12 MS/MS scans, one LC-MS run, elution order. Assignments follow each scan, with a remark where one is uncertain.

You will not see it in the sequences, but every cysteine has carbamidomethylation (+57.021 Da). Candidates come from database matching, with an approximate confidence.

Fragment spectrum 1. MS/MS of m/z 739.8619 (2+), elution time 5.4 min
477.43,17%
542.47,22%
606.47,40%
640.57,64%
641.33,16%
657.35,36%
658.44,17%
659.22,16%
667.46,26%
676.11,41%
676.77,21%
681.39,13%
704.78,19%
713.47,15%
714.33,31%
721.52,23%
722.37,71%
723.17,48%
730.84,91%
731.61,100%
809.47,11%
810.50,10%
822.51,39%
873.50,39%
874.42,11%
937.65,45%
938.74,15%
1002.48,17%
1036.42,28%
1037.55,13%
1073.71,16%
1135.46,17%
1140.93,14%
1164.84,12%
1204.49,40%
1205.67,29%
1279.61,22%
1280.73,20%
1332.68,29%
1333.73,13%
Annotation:
- 730.84: p-H2O++
- 640.57: y11++
- 937.65: y8+
- 1204.49: b11+
- 606.47: y5+
- 822.51: y7+
- 873.50: b8+
- 657.35: b6+
- 1205.67: b11+ M+1
- 1332.68: b12+
- 1036.42: y9+
- 721.52: y6+
- 1279.61: y11+
- 542.47: b5+
- 1280.73: y11+ M+1
- 658.44: b6+ M+1
- 1002.48: b9+
- 477.43: y4+
- 1073.71: b10+
- 938.74: y8+ M+1
- 1333.73: b12+ M+1
- 1037.55: y9+ M+1
- 1164.84: y10+
- 874.42: b8+ M+1
Likeliest peptide: AKDQVDTDEAMKK
Confidence: 0.99
Other possibilities: none
Molecular formula: C60H103N17O24S | Theoretical neutral mass: 1477.7083 Da | Error: +0.7 ppm | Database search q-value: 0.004 | Neutral mass: 1477.709 Da

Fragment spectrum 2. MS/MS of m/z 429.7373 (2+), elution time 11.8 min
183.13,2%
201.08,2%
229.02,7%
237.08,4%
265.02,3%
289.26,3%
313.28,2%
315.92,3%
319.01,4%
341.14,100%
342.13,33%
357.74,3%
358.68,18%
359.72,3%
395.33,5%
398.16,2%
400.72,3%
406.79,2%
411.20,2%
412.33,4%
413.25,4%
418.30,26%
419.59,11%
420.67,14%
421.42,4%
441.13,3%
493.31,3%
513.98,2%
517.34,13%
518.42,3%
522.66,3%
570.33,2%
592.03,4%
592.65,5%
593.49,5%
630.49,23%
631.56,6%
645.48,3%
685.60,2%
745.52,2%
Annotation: none
Likeliest peptide: unknown
Neutral mass: 857.460 Da

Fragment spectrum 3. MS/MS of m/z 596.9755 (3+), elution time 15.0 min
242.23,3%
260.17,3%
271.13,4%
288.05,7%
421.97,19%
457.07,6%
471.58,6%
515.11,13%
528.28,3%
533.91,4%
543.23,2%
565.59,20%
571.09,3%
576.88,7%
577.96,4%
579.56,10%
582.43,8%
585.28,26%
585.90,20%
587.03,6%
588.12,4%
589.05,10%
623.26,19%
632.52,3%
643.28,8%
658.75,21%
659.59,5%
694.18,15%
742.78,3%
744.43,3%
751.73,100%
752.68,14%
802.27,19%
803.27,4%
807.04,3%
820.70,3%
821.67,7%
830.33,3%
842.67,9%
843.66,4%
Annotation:
- 751.73: y14++
- 658.75: y12++
- 565.59: y10++
- 623.26: y11++ or b12++
- 802.27: y15++
- 421.97: y7++
- 694.18: y13++
- 515.11: y9++
- 579.56: b11++
- 842.67: y7+
- 288.05: b2+
- 471.58: y8++
- 843.66: y7+ M+1
- 260.17: a2+
- 632.52: y5+
- 830.33: b8-H2O+
Likeliest peptide: WTDAADTSVPISEIKR
Confidence: 0.99
Other possibilities: none
Molecular formula: C78H125N21O27 | Theoretical neutral mass: 1787.9054 Da | Error: -0.4 ppm | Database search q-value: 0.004 | Neutral mass: 1787.905 Da

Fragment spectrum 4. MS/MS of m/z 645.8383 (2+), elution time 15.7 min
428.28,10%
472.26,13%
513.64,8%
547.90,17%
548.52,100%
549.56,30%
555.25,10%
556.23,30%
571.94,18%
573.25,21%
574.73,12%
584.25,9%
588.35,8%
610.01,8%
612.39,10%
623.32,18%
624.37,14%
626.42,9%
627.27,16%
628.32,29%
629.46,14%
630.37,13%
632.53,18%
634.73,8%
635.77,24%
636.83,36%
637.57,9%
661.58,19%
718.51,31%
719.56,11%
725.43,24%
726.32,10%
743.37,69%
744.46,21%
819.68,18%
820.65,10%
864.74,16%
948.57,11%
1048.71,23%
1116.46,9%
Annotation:
- 548.52: y4+
- 743.37: b8+
- 636.83: p-H2O++
- 718.51: y6+
- 549.56: y4+ M+1
- 725.43: b8-H2O+
- 573.25: b6+
- 744.46: b8+ M+1
- 661.58: y5+
- 819.68: y7+
- 472.26: b5+
- 719.56: y6+ M+1
- 948.57: y8+
- 820.65: y7+ M+1
- 555.25: b6-H2O+
- 726.32: b8-H2O+ M+1
- 612.39: b7-H2O+
- 1116.46: b11+
Likeliest peptide: AAAEETGLPLYR
Confidence: 0.99
Other possibilities: none
Molecular formula: C57H91N15O19 | Theoretical neutral mass: 1289.6616 Da | Error: +0.4 ppm | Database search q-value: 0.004 | Neutral mass: 1289.662 Da

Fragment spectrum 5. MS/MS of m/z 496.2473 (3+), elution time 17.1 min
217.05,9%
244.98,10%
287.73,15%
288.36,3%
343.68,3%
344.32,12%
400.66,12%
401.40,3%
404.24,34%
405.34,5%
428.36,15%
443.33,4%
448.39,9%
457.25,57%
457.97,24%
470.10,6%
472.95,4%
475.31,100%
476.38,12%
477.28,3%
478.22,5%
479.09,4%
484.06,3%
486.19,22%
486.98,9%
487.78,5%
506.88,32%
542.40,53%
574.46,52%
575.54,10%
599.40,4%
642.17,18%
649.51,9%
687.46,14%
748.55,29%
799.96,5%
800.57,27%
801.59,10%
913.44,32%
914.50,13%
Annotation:
- 475.31: y4+
- 457.25: b8++
- 542.40: b10++
- 574.46: y5+
- 404.24: y3+
- 506.88: b9++
- 913.44: b8+
- 800.57: y7+ or b7+
- 287.73: y5++
- 687.46: y6+ or b6+
- 914.50: b8+ M+1
- 476.38: y4+ M+1
- 344.32: y6++ or b6++
- 400.66: b7++ or y7++
- 575.54: y5+ M+1
- 448.39: b8-H2O++
- 405.34: y3+ M+1
- 599.40: b11++
Likeliest peptide: DHAESFLLVANDR
Confidence: 0.90
Other possibilities: none
Molecular formula: C64H99N19O22 | Theoretical neutral mass: 1485.7212 Da | Error: -0.8 ppm | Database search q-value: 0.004 | Neutral mass: 1485.720 Da

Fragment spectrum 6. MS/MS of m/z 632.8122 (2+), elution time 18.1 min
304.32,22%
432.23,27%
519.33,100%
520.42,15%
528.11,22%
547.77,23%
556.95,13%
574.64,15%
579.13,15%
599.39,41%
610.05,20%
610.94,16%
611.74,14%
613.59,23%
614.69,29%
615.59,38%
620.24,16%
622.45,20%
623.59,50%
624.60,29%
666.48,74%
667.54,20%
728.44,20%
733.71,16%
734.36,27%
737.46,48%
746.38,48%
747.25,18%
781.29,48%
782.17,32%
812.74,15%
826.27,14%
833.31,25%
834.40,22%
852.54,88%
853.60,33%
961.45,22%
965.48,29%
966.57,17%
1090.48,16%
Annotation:
- 519.33: y4+
- 852.54: y7+
- 666.48: y5+
- 623.59: p-H2O++
- 737.46: y6+
- 746.38: b7+
- 599.39: b6+
- 853.60: y7+ M+1
- 965.48: y8+
- 432.23: y3+
- 833.31: b8+
- 547.77: y9++
- 528.11: b5+
- 961.45: b9+
- 304.32: y2+
- 667.54: y5+ M+1
- 728.44: b7-H2O+
- 747.25: b7+ M+1
- 966.57: y8+ M+1
- 1090.48: b10+
- 520.42: y4+ M+1
Likeliest peptide: GLEIDAFSQER
Confidence: 0.99
Other possibilities: none
Molecular formula: C54H85N15O20 | Theoretical neutral mass: 1263.6095 Da | Error: +0.3 ppm | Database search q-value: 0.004 | Neutral mass: 1263.610 Da

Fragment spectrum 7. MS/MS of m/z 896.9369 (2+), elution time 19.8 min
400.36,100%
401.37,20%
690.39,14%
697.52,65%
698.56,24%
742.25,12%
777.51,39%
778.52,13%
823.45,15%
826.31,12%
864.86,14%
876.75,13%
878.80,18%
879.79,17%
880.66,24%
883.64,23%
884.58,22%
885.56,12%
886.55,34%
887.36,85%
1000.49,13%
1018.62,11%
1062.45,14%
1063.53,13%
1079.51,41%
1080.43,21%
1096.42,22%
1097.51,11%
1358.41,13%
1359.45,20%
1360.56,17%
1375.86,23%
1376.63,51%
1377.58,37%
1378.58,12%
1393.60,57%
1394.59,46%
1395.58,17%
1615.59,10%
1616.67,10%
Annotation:
- 400.36: y4+
- 697.52: y7+
- 1393.60: b12+
- 1376.63: b12-NH3+
- 1394.59: b12+ M+1
- 1079.51: b9-NH3+
- 1377.58: b12-NH3+ M+1
- 698.56: y7+ M+1
- 883.64: y8+
- 1375.86: b12-H2O+
- 1096.42: b9+
- 1080.43: b9-NH3+ M+1
- 401.37: y4+ M+1
- 742.25: y14++
- 1097.51: b9+ M+1
Likeliest peptide: YFANGNNEWPTVPGVK
Confidence: 0.90
Other possibilities: none
Molecular formula: C83H117N21O24 | Theoretical neutral mass: 1791.8580 Da | Error: +0.7 ppm | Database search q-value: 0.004 | Neutral mass: 1791.859 Da

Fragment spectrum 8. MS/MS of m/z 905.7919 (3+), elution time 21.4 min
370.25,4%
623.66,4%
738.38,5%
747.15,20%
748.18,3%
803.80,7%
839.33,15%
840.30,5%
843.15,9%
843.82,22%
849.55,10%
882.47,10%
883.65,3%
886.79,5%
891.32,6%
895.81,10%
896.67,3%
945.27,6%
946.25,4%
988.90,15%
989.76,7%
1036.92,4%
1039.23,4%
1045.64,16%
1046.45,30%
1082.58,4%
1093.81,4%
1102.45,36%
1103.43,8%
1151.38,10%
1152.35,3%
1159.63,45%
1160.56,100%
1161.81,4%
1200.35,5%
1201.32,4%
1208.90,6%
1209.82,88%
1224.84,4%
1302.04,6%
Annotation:
- 1159.63: y22++
- 1102.45: y21++
- 747.15: y14++
- 1045.64: y20++
- 988.90: y19++
- 839.33: y16++
- 849.55: y24+++
- 882.47: y8+
- 1151.38: y22-NH3++
- 895.81: y17++
- 843.15: y24-H2O+++
- 945.27: y18++
- 738.38: y6+
- 883.65: y8+ M+1
Likeliest peptide: LGQVDLNSVIAIGHTDSIGSDAYNQK
Confidence: 0.99
Other possibilities: none
Molecular formula: C116H187N33O42 | Theoretical neutral mass: 2714.3511 Da | Error: +1.0 ppm | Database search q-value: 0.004 | Neutral mass: 2714.354 Da

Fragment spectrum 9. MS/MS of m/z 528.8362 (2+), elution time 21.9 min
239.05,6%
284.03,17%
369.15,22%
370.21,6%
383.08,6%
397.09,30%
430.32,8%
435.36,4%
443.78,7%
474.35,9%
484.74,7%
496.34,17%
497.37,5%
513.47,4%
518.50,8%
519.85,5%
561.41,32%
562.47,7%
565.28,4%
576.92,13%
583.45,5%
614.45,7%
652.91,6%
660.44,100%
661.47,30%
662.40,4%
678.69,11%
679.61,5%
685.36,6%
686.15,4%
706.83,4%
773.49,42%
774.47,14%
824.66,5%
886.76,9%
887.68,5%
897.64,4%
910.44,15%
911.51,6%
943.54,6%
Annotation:
- 660.44: y6+
- 773.49: y7+
- 561.41: y5+
- 661.47: y6+ M+1
- 397.09: b4+
- 369.15: a4+
- 496.34: b5+
- 284.03: b3+
- 910.44: b9+
- 774.47: y7+ M+1
- 474.35: y4+
- 886.76: y8+
- 443.78: y8++
- 562.47: y5+ M+1
- 911.51: b9+ M+1
- 943.54: y9+
- 583.45: b6+
- 497.37: b5+ M+1
- 519.85: p-H2O++
- 887.68: y8+ M+1
- 565.28: b6-H2O+
Likeliest peptide: LGLIVSDLVK
Confidence: 0.98
Other possibilities: none
Molecular formula: C49H89N11O14 | Theoretical neutral mass: 1055.6590 Da | Error: -1.1 ppm | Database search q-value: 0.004 | Neutral mass: 1055.658 Da

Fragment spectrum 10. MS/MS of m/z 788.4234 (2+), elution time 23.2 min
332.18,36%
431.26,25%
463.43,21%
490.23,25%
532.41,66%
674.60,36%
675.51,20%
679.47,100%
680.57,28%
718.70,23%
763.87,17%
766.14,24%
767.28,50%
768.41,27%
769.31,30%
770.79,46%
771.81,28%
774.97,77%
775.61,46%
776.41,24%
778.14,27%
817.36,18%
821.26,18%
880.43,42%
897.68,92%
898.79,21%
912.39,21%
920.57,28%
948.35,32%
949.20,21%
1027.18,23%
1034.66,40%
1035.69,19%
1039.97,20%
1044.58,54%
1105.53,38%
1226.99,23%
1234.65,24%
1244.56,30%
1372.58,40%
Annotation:
- 679.47: y6+
- 897.68: b9+
- 532.41: y5+
- 1044.58: b10+
- 1372.58: b13+
- 1034.66: y10+
- 1105.53: y11+
- 332.18: y3+
- 674.60: y13++
- 1244.56: b12+
- 680.57: y6+ M+1
- 920.57: y9+
- 431.26: y4+
- 1234.65: y12+
- 898.79: b9+ M+1
- 1035.69: y10+ M+1
Likeliest peptide: DLLEANGAIFTVQGK
Confidence: 0.99
Other possibilities: none
Molecular formula: C70H114N18O23 | Theoretical neutral mass: 1574.8304 Da | Error: +1.2 ppm | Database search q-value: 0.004 | Neutral mass: 1574.832 Da

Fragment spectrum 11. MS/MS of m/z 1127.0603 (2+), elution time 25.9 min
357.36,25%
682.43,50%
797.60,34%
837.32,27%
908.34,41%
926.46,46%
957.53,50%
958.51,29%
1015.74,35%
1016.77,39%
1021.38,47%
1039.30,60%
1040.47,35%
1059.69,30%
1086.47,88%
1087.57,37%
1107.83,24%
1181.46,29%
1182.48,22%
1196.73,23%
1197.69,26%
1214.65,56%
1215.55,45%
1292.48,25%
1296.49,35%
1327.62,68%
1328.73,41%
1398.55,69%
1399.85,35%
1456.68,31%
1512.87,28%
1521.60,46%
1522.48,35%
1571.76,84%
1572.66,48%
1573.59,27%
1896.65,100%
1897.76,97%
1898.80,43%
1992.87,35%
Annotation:
- 1896.65: b17+
- 1897.76: b17+ M+1
- 1086.47: y9+
- 1571.76: b14+
- 1398.55: y12+
- 1327.62: y11+
- 1039.30: b10+
- 1214.65: y10+
- 957.53: y8+
- 682.43: y6+
- 1572.66: b14+ M+1
- 926.46: b9+
- 1215.55: y10+ M+1
- 908.34: b9-H2O+
- 1328.73: y11+ M+1
- 1087.57: y9+ M+1
- 1040.47: b10+ M+1
- 1296.49: b12+
- 797.60: y7+
- 1456.68: b13+
- 958.51: y8+ M+1
- 837.32: b8-H2O+
- 1197.69: y10-NH3+
- 357.36: y3+
Likeliest peptide: TSYFTAALAIQECDPDLIPK
Confidence: 0.90
Other possibilities: none
Molecular formula: C101H157N23O33S | Theoretical neutral mass: 2252.1035 Da | Error: +1.1 ppm | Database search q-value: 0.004 | Neutral mass: 2252.106 Da

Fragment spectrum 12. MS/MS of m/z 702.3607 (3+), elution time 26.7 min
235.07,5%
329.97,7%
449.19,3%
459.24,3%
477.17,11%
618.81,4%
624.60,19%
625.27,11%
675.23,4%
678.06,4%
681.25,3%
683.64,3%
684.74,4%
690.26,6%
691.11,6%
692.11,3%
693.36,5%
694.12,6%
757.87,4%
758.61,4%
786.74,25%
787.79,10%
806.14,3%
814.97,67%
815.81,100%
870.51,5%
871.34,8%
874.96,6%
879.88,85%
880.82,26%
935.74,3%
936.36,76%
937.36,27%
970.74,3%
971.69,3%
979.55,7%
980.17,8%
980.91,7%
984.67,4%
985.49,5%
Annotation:
- 879.88: y16++
- 936.36: y17++
- 814.97: y15++
- 786.74: y14++ or b15-H2O++
- 624.60: y17+++
- 477.17: b4+
- 979.55: y18++
- 693.36: y12++
- 235.07: b2+
- 757.87: y13++
- 459.24: b4-H2O+
Likeliest peptide: FSLEGGESFIASLDHVIQR
Confidence: 0.90
Other possibilities: none
Molecular formula: C94H145N25O30 | Theoretical neutral mass: 2104.0589 Da | Error: +0.6 ppm | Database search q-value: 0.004 | Neutral mass: 2104.060 Da

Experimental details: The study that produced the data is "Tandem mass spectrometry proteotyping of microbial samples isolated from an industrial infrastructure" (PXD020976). Proteins were cut into peptides with trypsin. For these measurements the instrument was LTQ Orbitrap. The fragment scans are low resolution (about ±0.5 m/z).